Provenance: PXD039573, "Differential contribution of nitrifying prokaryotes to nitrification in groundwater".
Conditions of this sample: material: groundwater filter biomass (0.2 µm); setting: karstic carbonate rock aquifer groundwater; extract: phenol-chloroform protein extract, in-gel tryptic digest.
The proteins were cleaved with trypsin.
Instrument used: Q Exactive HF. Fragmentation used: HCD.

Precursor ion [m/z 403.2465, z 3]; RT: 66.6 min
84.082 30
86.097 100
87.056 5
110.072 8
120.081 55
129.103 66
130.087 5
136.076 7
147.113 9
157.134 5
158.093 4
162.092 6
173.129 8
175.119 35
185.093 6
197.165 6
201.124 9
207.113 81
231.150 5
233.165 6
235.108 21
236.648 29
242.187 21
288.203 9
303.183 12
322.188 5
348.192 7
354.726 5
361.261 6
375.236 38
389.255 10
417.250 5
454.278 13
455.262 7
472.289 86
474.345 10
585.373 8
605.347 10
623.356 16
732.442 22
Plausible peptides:
1. SFLKFLPSIR (99%)
Modifications: none
Elemental formula: C59H94N14O13
Calculated monoisotopic mass: 1206.7125 Da
Precursor mass error: +4.3 ppm
Share of listed intensity explained: 79%
Bonds covered: 8 of 9
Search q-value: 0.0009
Measured neutral mass: 1206.718 Da
Annotation:
84.082 30 = Imm-K-NH3
86.097 100 = Imm-L/I
87.056 5 = none
110.072 8 = none
120.081 55 = Imm-F
129.103 66 = none
130.087 5 = none
136.076 7 = none
147.113 9 = none
157.134 5 = none
158.093 4 = y1-NH3+
162.092 6 = none
173.129 8 = int. SI-CO
175.119 35 = y1+
185.093 6 = int. PS
197.165 6 = none
201.124 9 = int. SI
207.113 81 = a2+
231.150 5 = none
233.165 6 = none
235.108 21 = b2+
236.648 29 = y4++
242.187 21 = int. LK
288.203 9 = y2+
303.183 12 = none
322.188 5 = none
348.192 7 = b3+
354.726 5 = none
361.261 6 = none
375.236 38 = y3+
389.255 10 = int. FLK
417.250 5 = b7++
454.278 13 = y4-H2O+
455.262 7 = y4-NH3+
472.289 86 = y4+
474.345 10 = none
585.373 8 = y5+
605.347 10 = b5-H2O+
623.356 16 = b5+
732.442 22 = y6+